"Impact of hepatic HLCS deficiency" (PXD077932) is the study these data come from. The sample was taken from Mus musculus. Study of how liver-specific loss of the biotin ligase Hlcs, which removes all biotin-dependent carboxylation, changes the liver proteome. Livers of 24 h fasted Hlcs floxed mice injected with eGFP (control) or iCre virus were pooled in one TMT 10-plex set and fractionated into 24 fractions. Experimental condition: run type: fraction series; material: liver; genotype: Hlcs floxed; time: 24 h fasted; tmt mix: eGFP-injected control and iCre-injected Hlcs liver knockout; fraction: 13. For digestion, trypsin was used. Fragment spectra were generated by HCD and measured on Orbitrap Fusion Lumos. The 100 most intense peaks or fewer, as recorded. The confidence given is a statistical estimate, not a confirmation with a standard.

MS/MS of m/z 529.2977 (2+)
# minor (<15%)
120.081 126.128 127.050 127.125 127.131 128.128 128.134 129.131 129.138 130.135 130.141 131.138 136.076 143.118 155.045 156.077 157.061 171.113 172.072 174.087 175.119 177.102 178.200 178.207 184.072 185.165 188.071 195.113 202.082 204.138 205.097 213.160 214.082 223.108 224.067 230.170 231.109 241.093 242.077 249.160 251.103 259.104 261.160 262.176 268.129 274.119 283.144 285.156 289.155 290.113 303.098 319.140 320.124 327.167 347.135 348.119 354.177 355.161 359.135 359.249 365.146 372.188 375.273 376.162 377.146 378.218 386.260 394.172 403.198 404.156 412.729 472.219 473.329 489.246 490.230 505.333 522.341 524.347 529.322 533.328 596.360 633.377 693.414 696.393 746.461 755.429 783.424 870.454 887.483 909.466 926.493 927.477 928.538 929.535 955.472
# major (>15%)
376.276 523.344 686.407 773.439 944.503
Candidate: IGNSYFK[TMT6plex]
Estimated confidence: 99%
Lower-ranked matches: none
Modifications: a TMT 6/10/11-plex tag on K7 | Formula: C47[13C]4H77N10[15N]O13 | Monoisotopic mass: 1056.5807 Da | Error: +0.2 ppm | Backbone bonds with an ion: 6 of 6 | Protein: Stress-induced-phosphoprotein 1 (Stip1, Q60864) | Protein positions: 306-312 | Species: Mus musculus | Observed mass: 1056.581 Da
Explained peaks: 376.276 -> y1, 523.344 -> y2, 686.407 -> y3, 773.439 -> y4, 887.483 -> y5, 944.503 -> y6, 171.113 -> b2, 285.156 -> b3, 372.188 -> b4, 359.249 -> y1-NH3, 505.333 -> y2-H2O, 755.429 -> y4-H2O, 378.218 -> y4-H2O^2+, 870.454 -> y5-NH3, 926.493 -> y6-H2O, 927.477 -> y6-NH3, 268.129 -> b3-NH3, 354.177 -> b4-H2O, 355.161 -> b4-NH3, 143.118 -> a2, 172.072 -> internal GN, 174.087 -> internal NS-CO, 184.072 -> internal NS-H2O, 202.082 -> internal NS, 223.108 -> internal SY-CO, 241.093 -> internal GNS-H2O, 251.103 -> internal SY, 259.104 -> internal GNS, 347.135 -> internal NSY-H2O, 365.146 -> internal NSY, 120.081 -> Imm-F, 136.076 -> Imm-Y, 230.170 -> cleaved tag, 126.128 -> reporter, 127.125 -> reporter, 127.131 -> reporter, 128.128 -> reporter, 128.134 -> reporter, 129.131 -> reporter, 129.138 -> reporter, 130.135 -> reporter, 130.141 -> reporter, 131.138 -> reporter, 524.347 -> y2 13C